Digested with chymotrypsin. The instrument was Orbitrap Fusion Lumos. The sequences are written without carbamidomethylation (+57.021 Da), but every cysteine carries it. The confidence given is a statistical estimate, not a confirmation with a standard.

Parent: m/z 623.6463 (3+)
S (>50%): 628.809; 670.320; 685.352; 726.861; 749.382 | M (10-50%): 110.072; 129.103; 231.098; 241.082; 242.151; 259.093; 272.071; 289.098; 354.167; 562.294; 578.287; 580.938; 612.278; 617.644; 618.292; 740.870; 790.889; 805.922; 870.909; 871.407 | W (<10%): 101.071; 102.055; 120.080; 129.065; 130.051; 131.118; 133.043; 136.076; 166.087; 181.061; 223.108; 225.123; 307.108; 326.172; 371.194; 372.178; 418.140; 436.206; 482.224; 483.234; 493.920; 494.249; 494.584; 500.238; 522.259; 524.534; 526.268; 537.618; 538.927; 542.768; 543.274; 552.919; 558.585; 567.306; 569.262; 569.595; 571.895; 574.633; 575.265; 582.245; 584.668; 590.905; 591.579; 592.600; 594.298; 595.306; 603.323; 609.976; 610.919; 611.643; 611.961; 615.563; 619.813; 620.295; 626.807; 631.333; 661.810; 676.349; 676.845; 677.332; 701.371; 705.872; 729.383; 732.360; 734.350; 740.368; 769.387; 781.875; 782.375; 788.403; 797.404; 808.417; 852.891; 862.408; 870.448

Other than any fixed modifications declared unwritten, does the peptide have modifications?
Negative.

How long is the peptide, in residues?
17 residues in total.

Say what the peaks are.
562.294 -> y5, 677.332 -> y6 +D, 734.350 -> y7 +G, 871.407 -> y8 +H, 436.206 -> y8²⁺, 542.768 -> y10²⁺ +GR, 578.287 -> y11²⁺ +A, 628.809 -> y12²⁺ +T, 685.352 -> y13²⁺ +I, 749.382 -> y14²⁺ +Q, 805.922 -> y15²⁺ +L, 537.618 -> y15³⁺, 870.448 -> y16²⁺ +E, 259.093 -> b2 +EE, 372.178 -> b3 +L, 500.238 -> b4 +Q, 619.813 -> y12-H2O²⁺, 620.295 -> y12-NH3²⁺, 676.349 -> y13-H2O²⁺, 676.845 -> y13-NH3²⁺, 740.368 -> y14-H2O²⁺, 740.870 -> y14-NH3²⁺, 797.404 -> y15-NH3²⁺, 241.082 -> b2-H2O, 354.167 -> b3-H2O, 482.224 -> b4-H2O, 595.306 -> b5-H2O, 102.055 -> a1, 231.098 -> a2, 617.644 -> precursor-H2O³⁺, 129.065 -> internal-AG, 242.151 -> internal-LQ, 371.194 -> internal-ELQ, 101.071 -> imm. Q, 110.072 -> imm. H, 543.274 -> y10²⁺ 13C

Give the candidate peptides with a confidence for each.
EELQITAGRHGDSVRNS
Probability correct: 99%